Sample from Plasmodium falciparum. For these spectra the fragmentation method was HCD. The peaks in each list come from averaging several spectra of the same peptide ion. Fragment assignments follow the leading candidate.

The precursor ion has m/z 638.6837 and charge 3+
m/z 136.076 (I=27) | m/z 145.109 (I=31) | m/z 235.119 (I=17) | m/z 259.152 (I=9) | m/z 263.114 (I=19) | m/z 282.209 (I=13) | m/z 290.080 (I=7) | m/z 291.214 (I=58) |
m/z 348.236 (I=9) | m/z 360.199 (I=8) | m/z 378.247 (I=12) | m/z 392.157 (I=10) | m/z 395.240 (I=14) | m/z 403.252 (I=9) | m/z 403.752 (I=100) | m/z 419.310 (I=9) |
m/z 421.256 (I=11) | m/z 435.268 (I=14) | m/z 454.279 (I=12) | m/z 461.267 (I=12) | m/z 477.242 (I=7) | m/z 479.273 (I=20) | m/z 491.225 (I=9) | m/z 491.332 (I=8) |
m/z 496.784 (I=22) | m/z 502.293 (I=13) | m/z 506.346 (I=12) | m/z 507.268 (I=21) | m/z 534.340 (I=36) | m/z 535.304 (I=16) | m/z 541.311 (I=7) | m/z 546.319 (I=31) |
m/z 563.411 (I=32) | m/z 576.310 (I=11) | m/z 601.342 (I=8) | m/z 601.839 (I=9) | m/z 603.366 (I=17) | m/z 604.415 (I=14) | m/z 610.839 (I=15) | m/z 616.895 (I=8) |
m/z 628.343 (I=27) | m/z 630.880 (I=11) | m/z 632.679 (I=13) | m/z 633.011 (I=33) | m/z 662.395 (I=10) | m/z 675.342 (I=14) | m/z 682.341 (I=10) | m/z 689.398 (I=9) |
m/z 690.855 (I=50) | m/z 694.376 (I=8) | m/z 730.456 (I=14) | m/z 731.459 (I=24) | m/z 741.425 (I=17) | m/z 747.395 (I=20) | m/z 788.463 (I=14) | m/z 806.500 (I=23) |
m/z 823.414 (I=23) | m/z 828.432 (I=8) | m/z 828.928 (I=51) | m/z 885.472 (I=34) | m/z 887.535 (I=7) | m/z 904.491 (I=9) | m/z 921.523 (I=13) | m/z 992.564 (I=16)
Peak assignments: y1 +K(itraq4) (291.21) | y2 +K(itraq4) (563.41) | y2++ (282.21) | y4 +NE (806.50) | y4++ (403.75) | y5 +D (921.52) | y5++ (461.27) | y6 +A (992.56) | y6++ (496.78) | y7++ +V (546.32) | y8++ +E (610.84) | y9++ +C(cam) (690.86) | y10++ +L (747.40) | y11++ +Y (828.93) | b2 +(itraq4)-IY (421.26) | b3 +L (534.34) | b4 +C(cam) (694.38) | b5 +E (823.41) | y4-NH3++ (395.24) | y8-H2O++ (601.84) | y9-NH3++ (682.34) | a3 (506.35) | precursor-H2O+++ (632.68) | precursor-NH3+++ (633.01) | int(C(cam)E) (290.08) | immonium Y (136.08) | whole tag (145.11)
Possible sequences:
* (itraq4)-IYLC(cam)EVADNEK(itraq4)K(itraq4) (firm)
PTMs: an iTRAQ 4-plex tag on the N-terminus, carbamidomethylation on C4, an iTRAQ 4-plex tag on K11 and an iTRAQ 4-plex tag on K12; Chemical formula: C76[13C]9H140N19[15N]3O25S; Theoretical neutral mass: 1913.0294 Da; Matched intensity: 59%; Bonds covered: 10 of 11; Residues whose order the peaks leave open: N9-E10